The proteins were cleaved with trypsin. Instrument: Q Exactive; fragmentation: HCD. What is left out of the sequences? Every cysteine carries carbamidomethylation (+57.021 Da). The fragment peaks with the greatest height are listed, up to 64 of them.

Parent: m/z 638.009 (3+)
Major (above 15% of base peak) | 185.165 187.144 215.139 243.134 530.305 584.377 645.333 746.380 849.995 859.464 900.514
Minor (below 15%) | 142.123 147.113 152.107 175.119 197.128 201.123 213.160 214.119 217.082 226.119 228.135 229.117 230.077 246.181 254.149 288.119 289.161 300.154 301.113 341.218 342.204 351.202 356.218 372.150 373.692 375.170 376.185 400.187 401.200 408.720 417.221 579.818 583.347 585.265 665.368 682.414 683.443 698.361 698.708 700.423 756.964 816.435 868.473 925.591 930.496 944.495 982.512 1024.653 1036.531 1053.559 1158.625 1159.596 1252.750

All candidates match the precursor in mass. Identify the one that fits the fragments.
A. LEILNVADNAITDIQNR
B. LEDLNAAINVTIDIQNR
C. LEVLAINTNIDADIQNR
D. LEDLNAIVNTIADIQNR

A (LEILNVADNAITDIQNR). b and y ions matched to peaks: 16 for A, 8 for B, 8 for C and 9 for D.

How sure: 99%
What each peak is:
y6: 746.380
a2: 215.139
b2: 243.134
y4: 530.305
y5: 645.333
y7: 859.464
b10: 1053.559
y3: 417.221
b3: 356.218
b6: 682.414
internal ADN: 301.113
y1: 175.119
b5: 583.347
internal DN: 230.077
internal NV: 214.119
y2: 289.161
internal LN: 228.135
internal DI: 229.117
internal TD: 217.082
internal AITD: 401.200
b9: 982.512
internal ILN: 341.218
y8: 930.496
internal ADNA: 372.150
b10-17: 1036.531
y6^2: 373.692
b8: 868.473
internal DI-28: 201.123